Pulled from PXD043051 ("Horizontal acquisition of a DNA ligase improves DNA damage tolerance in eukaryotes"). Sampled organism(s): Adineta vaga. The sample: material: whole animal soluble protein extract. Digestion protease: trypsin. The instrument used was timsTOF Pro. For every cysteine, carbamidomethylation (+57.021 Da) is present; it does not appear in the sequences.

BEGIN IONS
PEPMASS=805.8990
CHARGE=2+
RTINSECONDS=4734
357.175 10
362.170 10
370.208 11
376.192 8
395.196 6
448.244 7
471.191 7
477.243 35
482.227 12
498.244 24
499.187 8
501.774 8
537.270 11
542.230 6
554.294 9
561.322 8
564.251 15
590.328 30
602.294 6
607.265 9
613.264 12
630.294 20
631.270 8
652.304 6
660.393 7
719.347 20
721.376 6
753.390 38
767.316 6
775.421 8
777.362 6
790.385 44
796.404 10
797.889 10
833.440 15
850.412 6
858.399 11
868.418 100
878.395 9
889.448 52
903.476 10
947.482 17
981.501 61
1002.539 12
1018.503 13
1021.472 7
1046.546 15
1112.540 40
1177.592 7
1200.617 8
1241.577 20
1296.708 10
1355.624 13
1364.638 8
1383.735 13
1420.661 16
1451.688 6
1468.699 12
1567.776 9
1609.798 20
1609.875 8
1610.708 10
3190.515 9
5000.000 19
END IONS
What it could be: {"AALNEMIDYITSNR": "almost certain, 99%"}
Mods: none
Chemical formula: C68H111N19O24S
Mass error: +4.0 ppm
Intensity explained: 46%
Bond coverage: 10 of 13
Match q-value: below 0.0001
Measured neutral mass: 1609.783 Da
Residues whose order the peaks leave open: S12-R14
Assigned peaks: y7+ = 868.418 | y8+ = 981.501 | y9+ = 1112.540 | y6+ = 753.390 | y4+ = 477.243 | y5+ = 590.328 | y10+ = 1241.577 | b6+ = 630.294 | y11+ = 1355.624 | b5-NH3+ = 482.227 | b6-NH3+ = 613.264 | y12+ = 1468.699 | b4+ = 370.208 | b8+ = 858.399 | LNE internal = 357.175 | y3+ = 376.192 | b9+ = 1021.472 | a6+ = 602.294 | y7-H2O+ = 850.412 | y12-NH3+ = 1451.688